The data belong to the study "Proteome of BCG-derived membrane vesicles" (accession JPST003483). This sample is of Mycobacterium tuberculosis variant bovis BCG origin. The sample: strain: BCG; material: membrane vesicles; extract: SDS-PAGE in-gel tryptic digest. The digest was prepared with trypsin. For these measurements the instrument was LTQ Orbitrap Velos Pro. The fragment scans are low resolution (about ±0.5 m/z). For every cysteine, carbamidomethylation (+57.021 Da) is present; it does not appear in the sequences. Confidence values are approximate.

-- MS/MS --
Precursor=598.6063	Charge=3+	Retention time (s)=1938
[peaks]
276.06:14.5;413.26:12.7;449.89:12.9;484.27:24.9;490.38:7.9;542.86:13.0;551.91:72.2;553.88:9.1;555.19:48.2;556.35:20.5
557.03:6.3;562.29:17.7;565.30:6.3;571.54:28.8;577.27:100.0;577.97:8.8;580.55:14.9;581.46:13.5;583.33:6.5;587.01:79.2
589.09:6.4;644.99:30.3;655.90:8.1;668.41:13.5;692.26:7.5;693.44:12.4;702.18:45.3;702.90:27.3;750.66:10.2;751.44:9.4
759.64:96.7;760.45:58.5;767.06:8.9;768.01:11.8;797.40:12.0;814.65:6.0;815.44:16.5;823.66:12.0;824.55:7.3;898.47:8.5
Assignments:
y(3) +HTR	413.26
y(4) +A	484.27
y(5) +A	555.19
y(6) +L	668.41
y(7) +E	797.40
y(8) +T	898.47
y(8)²⁺	449.89
y(10)²⁺ +GF	551.91
y(11)²⁺ +W	644.99
y(12)²⁺ +N[Deamidated]	702.18
b(5)	692.26
b(11)²⁺	655.90
y(10)-H2O²⁺	542.86
y(12)-H2O²⁺	693.44
b(8)-H2O²⁺	490.38
y(2) or b(2)	276.06
y(13)²⁺ or b(13)²⁺	759.64
y(5) isotope	556.35
Match: M[Oxidation]QDN[Deamidated]WGFTELAAHTR, 55%; M[Oxidation]QDNWGFTELAAHTR isolated at M+1, 30%; M[Oxidation]Q[Deamidated]DNWGFTELAAHTR, 15%
Protein: Bacterioferritin BfrA (bfr, P9WPQ9); Protein positions: 31-45